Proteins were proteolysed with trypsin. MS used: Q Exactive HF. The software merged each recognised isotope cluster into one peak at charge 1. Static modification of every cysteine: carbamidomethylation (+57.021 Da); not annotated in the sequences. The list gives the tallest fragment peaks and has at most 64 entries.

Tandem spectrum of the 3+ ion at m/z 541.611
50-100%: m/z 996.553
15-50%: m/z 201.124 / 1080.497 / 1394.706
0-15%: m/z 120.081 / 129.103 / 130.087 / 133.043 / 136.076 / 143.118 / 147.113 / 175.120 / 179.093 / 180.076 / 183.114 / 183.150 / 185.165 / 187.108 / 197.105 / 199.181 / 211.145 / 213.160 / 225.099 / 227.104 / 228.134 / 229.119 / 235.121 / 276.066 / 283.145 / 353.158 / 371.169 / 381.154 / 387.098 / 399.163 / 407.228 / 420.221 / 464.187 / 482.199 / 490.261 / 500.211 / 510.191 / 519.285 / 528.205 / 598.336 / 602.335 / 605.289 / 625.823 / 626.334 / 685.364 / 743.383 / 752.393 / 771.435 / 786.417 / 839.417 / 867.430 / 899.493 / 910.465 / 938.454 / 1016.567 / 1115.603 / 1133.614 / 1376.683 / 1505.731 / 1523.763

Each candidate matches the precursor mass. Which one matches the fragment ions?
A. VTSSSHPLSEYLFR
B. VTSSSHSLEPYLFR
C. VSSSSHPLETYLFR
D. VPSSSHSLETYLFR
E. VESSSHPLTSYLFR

E. Number of matched b and y ions: 4 for A, 4 for B, 4 for C, 3 for D and 11 for E.

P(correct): 0.99
Peak annotations:
y1 +R	175.120
y4 +YLF	598.336
y5 +S	685.364
y6 +T	786.417
y7 +L	899.493
y8 +P	996.553
y9 +H	1133.614
y12 +SSS	1394.706
y13 +E	1523.763
b2 +VE	229.119
b9	938.454
y8-NH3++	490.261
y9-H2O	1115.603
y12-H2O	1376.683
y13-H2O	1505.731
a2	201.124
a9	910.465
int(PL-CO)	183.150
int(SH-CO)	197.105
int(PL)	211.145
int(SH)	225.099
int(HP)	235.121
int(SSSH)	399.163
imm. F	120.081
imm. Y	136.076